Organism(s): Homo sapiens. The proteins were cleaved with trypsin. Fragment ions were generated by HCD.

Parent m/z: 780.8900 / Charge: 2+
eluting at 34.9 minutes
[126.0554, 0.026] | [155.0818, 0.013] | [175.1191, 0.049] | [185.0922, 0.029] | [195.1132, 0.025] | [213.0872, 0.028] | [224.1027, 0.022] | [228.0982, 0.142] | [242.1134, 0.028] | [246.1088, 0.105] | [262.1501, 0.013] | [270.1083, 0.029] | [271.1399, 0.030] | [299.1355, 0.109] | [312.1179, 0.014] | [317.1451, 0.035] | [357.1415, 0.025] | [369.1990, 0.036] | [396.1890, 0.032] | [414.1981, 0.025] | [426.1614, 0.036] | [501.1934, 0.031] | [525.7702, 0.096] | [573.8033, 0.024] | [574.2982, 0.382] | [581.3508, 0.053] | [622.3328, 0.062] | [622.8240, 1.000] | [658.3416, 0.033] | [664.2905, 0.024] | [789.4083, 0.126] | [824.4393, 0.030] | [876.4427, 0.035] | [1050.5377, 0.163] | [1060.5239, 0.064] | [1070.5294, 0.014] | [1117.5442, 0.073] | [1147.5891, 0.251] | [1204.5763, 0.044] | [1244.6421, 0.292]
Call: SGTAPPPQ[Deamidated]QDLVGHR, highly likely, 95%; SGTAPPPQQ[Deamidated]DLVGHR, less likely, 5%
Too few site-determining ions to place the modification firmly.
Mods: deamidation on Q8
Formula: C66H105N21O23
Precursor error: -2.4 ppm
Explained intensity: 79%
Protein: SHC-transforming protein 4 (SHC4, Q6S5L8)
Protein's organism: Homo sapiens
Measured neutral mass: 1559.765 Da
Residues the ladder does not order: S1-T3, P7-Q8, Q9-D10, L11-V12, G13-H14
Fragment annotation (top candidate):
y1	175.1191
y3	369.1990
y5	581.3508
y7	824.4393
y9	1050.5377
y9²⁺	525.7702
y10	1147.5891
y10²⁺	574.2982
y11	1244.6421
y11²⁺	622.8240
y12²⁺	658.3416
b3	246.1088
b4	317.1451
b5	414.1981
b3-H2O	228.0982
b4-H2O	299.1355
b5-H2O	396.1890
int(PP)	195.1132
int(PPPQ[Deamidated]QD)	664.2905
Likely interfering peptide: DPGSSGPSSPETSLSR (2+), giving b2 213.0872, y2 262.1501, b3 270.1083, b4 357.1415, b6 501.1934, y7 789.4083, y8 876.4427, y10 1060.5239, y11 1117.5442, y12 1204.5763